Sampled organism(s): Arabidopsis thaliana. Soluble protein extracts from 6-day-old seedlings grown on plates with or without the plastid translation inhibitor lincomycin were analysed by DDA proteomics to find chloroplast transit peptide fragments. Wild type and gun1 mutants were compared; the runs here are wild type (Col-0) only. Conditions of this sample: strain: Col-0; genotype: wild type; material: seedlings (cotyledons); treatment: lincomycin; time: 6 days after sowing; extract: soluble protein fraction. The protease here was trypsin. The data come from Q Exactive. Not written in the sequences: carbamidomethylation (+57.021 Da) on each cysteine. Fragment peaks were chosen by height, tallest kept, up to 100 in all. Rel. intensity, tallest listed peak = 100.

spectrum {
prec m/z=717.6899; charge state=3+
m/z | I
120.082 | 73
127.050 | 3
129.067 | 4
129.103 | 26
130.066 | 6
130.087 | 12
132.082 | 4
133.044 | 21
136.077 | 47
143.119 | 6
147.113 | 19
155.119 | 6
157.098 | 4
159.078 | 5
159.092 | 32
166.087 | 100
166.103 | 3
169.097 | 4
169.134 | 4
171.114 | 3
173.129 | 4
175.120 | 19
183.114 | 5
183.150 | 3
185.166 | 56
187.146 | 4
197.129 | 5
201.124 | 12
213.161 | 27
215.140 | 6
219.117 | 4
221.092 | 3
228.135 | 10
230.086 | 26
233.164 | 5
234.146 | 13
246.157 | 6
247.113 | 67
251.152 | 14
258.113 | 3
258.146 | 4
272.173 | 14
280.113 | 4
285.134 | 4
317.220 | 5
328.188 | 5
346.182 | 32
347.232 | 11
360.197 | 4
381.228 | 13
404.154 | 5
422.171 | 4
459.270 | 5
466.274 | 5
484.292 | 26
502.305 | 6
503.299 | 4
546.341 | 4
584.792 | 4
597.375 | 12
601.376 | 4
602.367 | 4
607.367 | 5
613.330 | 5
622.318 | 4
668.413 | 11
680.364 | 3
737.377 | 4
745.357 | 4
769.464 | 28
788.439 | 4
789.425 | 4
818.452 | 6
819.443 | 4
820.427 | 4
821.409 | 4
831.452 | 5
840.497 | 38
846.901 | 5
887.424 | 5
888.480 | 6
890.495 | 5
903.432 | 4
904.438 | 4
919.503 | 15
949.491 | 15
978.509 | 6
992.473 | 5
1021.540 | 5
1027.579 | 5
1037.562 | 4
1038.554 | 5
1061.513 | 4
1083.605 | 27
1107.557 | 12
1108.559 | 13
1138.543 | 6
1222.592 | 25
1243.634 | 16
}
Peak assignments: 247.11 -> b2+; 136.08 -> imm. Y; 840.50 -> y8+; 346.18 -> b3+; 159.09 -> imm. W; 769.46 -> y7+; 1083.61 -> y10+; 129.10 -> y1-H2O+; 484.29 -> y4+; 133.04 -> imm. C(cam); 147.11 -> y1+; 1243.63 -> y11+; 234.15 -> y2+; 130.09 -> y1-NH3+; 597.38 -> y5+; 347.23 -> y3+; 668.41 -> y6+; 228.14 -> int(IGG); 183.11 -> b2-CH4SO+; 466.27 -> y4-H2O+; 846.90 -> y16++; 459.27 -> b4+; 622.32 -> y11++; 219.12 -> a2+; 745.36 -> b8+; 903.43 -> y17++; 360.20 -> int(M(+15.99)VI)
Proposed peptide: VM(+15.99)VIGGDGYCGWATALHLSK
Chance of being right: 99%
PTMs: oxidation on M2
Elemental formula: C95H147N25O28S2
Monoisotopic mass: 2150.0289 Da
Mass error: +8.8 ppm
Cleavages seen: 14 of 19
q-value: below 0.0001
Precursor neutral mass: 2150.048 Da
Residues whose order the peaks leave open: V1-M2, G5-G8, G11-W12